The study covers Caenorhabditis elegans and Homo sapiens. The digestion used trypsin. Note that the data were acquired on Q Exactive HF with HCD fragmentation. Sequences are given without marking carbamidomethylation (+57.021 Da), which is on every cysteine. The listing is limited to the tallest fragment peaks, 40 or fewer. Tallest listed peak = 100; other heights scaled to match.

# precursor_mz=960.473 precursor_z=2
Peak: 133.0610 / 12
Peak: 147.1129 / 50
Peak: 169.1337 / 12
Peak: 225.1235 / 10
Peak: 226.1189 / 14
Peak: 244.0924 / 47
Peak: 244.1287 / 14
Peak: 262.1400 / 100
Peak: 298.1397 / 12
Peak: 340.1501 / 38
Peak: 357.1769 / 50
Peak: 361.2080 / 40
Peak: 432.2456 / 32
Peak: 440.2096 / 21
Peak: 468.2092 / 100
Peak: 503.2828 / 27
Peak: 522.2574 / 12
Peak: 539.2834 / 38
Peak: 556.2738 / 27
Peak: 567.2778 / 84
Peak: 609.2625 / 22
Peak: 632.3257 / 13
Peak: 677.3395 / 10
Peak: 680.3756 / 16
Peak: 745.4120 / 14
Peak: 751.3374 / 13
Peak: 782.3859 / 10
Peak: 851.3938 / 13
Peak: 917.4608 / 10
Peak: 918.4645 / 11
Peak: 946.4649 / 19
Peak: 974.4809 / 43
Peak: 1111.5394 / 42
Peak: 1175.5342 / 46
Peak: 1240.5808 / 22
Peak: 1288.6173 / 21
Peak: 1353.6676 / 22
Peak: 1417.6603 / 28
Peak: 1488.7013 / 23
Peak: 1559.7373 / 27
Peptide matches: {"(pyro)-QLDQVLEHGGDIEAAVDK": "confident"}
Modifications: cyclisation to pyroglutamate on the N-terminus
Formula: C82H130N22O31
Monoisotopic mass: 1918.9272 Da
Share of listed intensity explained: 87%
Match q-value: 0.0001
From protein: Saposin B-type domain-containing protein (spp-15, Q9BIC4)
Location: 43-60
Organism: Caenorhabditis elegans
Precursor neutral mass: 1918.931 Da
Order taken from the database: Q1-L2, G10-D11
Fragment ions:
Peak: 133.0610 / 12 "?"
Peak: 147.1129 / 50 "y1"
Peak: 169.1337 / 12 "?"
Peak: 225.1235 / 10 "b2"
Peak: 226.1189 / 14 "?"
Peak: 244.0924 / 47 "internal-DQ"
Peak: 244.1287 / 14 "y2-H2O"
Peak: 262.1400 / 100 "y2"
Peak: 298.1397 / 12 "?"
Peak: 340.1501 / 38 "b3"
Peak: 357.1769 / 50 "internal-LDQ"
Peak: 361.2080 / 40 "y3"
Peak: 432.2456 / 32 "y4"
Peak: 440.2096 / 21 "?"
Peak: 468.2092 / 100 "b4"
Peak: 503.2828 / 27 "y5"
Peak: 522.2574 / 12 "?"
Peak: 539.2834 / 38 "a5"
Peak: 556.2738 / 27 "y11 2+"
Peak: 567.2778 / 84 "b5"
Peak: 609.2625 / 22 "?"
Peak: 632.3257 / 13 "y6"
Peak: 677.3395 / 10 "y13 2+"
Peak: 680.3756 / 16 "?"
Peak: 745.4120 / 14 "y7"
Peak: 751.3374 / 13 "?"
Peak: 782.3859 / 10 "y15-NH3 2+"
Peak: 851.3938 / 13 "?"
Peak: 917.4608 / 10 "y9"
Peak: 918.4645 / 11 "a8"
Peak: 946.4649 / 19 "b8"
Peak: 974.4809 / 43 "y10"
Peak: 1111.5394 / 42 "y11"
Peak: 1175.5342 / 46 "b11"
Peak: 1240.5808 / 22 "y12"
Peak: 1288.6173 / 21 "b12"
Peak: 1353.6676 / 22 "y13"
Peak: 1417.6603 / 28 "b13"
Peak: 1488.7013 / 23 "b14"
Peak: 1559.7373 / 27 "b15"